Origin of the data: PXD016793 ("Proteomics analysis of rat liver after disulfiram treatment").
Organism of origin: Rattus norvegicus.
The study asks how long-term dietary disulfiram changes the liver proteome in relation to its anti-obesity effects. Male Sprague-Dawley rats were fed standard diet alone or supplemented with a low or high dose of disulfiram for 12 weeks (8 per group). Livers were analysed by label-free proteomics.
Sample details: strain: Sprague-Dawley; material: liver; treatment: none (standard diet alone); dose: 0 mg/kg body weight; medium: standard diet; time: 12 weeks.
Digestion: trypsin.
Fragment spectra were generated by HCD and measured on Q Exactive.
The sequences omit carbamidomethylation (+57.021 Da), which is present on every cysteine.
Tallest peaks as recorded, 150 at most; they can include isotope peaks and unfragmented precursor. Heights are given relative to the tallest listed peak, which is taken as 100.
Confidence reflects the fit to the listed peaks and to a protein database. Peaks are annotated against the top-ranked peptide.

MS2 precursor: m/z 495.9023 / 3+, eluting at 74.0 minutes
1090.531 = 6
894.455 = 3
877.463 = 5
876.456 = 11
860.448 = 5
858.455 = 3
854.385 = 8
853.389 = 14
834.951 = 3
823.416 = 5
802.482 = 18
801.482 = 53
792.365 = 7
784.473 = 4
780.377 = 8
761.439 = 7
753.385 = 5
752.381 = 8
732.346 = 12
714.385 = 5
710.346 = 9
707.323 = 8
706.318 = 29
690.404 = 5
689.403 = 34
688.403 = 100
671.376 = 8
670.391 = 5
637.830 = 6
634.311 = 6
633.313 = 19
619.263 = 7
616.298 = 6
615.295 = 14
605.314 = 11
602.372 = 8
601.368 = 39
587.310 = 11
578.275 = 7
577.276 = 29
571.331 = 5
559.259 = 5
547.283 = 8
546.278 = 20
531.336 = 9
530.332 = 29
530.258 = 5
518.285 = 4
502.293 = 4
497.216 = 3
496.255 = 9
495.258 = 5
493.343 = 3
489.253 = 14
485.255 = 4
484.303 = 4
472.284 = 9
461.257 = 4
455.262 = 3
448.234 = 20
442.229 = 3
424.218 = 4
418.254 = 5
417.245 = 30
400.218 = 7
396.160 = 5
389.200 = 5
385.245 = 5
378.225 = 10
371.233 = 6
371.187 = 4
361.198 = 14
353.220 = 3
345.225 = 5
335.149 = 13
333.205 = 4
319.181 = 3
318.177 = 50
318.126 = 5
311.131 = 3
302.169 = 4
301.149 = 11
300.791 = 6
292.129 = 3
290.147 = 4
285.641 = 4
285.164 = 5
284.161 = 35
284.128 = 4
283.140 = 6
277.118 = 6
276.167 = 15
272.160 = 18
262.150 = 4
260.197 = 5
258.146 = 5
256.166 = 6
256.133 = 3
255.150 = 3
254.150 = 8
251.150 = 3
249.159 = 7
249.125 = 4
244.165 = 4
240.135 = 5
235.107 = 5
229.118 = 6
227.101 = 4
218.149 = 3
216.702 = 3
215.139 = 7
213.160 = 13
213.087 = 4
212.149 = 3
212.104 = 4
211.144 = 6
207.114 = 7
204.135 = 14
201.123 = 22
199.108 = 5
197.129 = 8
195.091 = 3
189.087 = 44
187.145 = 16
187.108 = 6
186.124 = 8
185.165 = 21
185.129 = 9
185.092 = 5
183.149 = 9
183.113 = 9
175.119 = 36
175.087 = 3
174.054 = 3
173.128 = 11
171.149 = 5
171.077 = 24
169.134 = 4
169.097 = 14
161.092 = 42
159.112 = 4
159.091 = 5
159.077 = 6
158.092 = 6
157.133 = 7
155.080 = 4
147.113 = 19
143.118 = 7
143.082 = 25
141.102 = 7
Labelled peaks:
175.119  y1
577.276  y4
706.318  y5
448.234  y3
546.278  b5
633.313  b6
489.253  b4
615.295  b6-H2O
361.198  b3
853.389  y6
335.149  y2
605.314  a6
707.323  y5 isotope
780.377  b7
752.381  a7
547.283  b5 isotope
854.385  y6 isotope
578.275  y4 isotope
634.311  b6 isotope
158.092  y1-NH3
616.298  b6-H2O isotope
318.126  y2-NH3
753.385  a7 isotope
559.259  y4-H2O
518.285  a5
333.205  a3
Candidate: RGFQGSFEELCR
Assignment confidence: 99%
Not ruled out: -
PTMs: only the fixed ones
Molecular formula: C63H96N20O20S
Matched intensity: 21%
Source protein: Long-chain-fatty-acid--CoA ligase 1 (Acsl1, P18163)
Observed mass: 1484.685 Da
Residues the ladder does not order: R1-F3